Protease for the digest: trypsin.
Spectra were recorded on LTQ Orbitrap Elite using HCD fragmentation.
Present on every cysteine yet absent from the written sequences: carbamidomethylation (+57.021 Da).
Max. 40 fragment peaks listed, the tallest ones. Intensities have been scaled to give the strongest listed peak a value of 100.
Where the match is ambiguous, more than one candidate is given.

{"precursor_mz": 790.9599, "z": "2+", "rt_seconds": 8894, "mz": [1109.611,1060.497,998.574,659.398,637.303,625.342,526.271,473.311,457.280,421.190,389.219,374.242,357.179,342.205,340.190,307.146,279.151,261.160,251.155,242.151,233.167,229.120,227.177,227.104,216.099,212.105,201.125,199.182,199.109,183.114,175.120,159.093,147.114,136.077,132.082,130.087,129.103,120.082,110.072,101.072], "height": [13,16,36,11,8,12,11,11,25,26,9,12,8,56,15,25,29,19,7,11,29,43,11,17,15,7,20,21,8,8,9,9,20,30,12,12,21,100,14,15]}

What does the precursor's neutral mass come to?
1579.905 Da = 2 × (m/z − 1.00728).

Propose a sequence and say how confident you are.
LDLIQPEIWVLNK (confident)

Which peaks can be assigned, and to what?
342.205 -> b3 | 229.120 -> b2 | 998.574 -> y8 | 129.103 -> y1-H2O | 201.125 -> a2 | 147.114 -> y1 | 261.160 -> y2 | 101.072 -> imm(Q) | 340.190 -> int(PEI) | 1109.611 -> y9-NH3 | 130.087 -> y1-NH3 | 374.242 -> y3 | 625.342 -> int(PEIWV) | 526.271 -> int(PEIW) | 659.398 -> y5 | 473.311 -> y4 | 159.093 -> imm(W)

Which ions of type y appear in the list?
y1, y2, y3, y4, y5 and y8.

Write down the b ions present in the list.
b2 and b3.

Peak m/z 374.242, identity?
m/z 374.242 represents y3, namely the last 3 residues (LNK), charge 1+.